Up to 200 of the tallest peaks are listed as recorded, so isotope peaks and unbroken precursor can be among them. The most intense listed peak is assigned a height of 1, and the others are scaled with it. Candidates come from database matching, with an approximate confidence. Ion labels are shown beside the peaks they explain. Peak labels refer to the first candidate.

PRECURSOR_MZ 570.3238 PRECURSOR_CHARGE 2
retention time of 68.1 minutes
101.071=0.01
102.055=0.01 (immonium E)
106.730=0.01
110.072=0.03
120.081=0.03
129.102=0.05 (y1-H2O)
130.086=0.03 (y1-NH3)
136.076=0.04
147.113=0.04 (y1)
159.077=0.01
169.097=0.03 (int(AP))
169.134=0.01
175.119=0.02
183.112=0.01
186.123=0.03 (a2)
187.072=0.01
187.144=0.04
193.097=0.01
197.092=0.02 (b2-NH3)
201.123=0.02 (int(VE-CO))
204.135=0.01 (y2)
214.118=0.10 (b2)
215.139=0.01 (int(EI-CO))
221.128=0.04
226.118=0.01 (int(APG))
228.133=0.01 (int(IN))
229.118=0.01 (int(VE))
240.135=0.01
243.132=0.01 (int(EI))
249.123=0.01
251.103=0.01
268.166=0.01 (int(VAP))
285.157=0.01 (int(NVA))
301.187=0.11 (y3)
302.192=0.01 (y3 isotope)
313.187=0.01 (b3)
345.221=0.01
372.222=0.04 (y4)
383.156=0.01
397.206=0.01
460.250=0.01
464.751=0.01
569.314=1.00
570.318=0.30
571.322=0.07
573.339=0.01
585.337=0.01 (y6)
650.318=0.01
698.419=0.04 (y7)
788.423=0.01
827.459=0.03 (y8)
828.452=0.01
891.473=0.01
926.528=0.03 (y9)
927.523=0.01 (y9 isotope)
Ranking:
1) VNVEINVAPGK (confident, 99%)
Modifications: none
Formula: C50H86N14O16
Calculated monoisotopic mass: 1138.6346 Da
Precursor error: -1.4 ppm
Share of listed intensity explained: 28%
Bond coverage: 8 of 10
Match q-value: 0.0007
Protein: Keratin, type I cytoskeletal 9 (KRT9, P35527)
Organism: Homo sapiens

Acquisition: Source species: Homo sapiens. Conditions of this sample: strain: Saos-2; material: cells; extract: co-immunoprecipitate. Proteolytic enzyme: trypsin. The instrument in this experiment was Q Exactive HF; ions were fragmented by HCD.